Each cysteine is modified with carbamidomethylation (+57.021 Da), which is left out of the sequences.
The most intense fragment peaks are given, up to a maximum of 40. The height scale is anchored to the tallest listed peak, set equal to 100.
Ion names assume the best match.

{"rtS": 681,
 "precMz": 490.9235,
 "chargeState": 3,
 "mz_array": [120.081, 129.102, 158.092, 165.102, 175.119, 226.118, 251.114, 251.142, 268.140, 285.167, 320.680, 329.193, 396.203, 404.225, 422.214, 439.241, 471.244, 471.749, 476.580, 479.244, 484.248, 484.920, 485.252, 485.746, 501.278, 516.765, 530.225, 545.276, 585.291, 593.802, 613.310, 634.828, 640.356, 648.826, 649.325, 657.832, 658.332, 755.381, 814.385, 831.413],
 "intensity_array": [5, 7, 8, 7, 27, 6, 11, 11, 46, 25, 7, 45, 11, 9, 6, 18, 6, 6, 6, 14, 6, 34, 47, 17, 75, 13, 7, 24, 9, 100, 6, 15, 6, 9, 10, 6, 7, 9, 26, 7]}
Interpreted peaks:
- 175.119: y1 +R
- 404.225: y4 +GTA
- 501.278: y5 +P
- 251.142: y5 2+
- 329.193: y6 2+ +R
- 516.765: y9 2+ +PYD
- 545.276: y10 2+ +G
- 593.802: y11 2+ +P
- 396.203: y11 3+
- 285.167: b2 +QR
- 439.241: b4 +PG
- 814.385: b7 +PYD
- 485.746: b8 2+ +R
- 613.310: b11 2+ +PGT
- 648.826: b12 2+ +A
- 158.092: y1-NH3
- 165.102: y3-H2O 2+
- 484.248: y5-NH3
- 640.356: y6-NH3
- 320.680: y6-NH3 2+
- 755.381: y7-NH3
- 585.291: y11-NH3 2+
- 268.140: b2-NH3
- 422.214: b4-NH3
- 484.920: prec-H2O 3+
- 485.252: prec-NH3 3+
- 530.225: int. PGPYD
- 649.325: b12 2+ M+1
Matches:
#1 QRPGPYDRPGTAR, secure, 99%
Modifications: none
Protein: Heterogeneous nuclear ribonucleoprotein F (HNRNPF, P52597)
Protein's organism: Homo sapiens
Precursor neutral mass: 1469.749 Da
Stretches of unproven order: Q1-R2, P5-D7, G10-T11

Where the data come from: The sample material stems from Homo sapiens. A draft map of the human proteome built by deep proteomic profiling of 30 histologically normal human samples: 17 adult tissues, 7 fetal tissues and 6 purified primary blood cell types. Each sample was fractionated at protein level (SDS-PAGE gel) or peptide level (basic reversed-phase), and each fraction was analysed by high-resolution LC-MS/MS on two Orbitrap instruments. The sample: clinical group: histologically normal; time: adult; material: monocytes; extract: basic reversed-phase peptide fractionation; method: basic reversed-phase fractionation, LTQ Orbitrap Elite; fraction: 11. Fragmentation by HCD.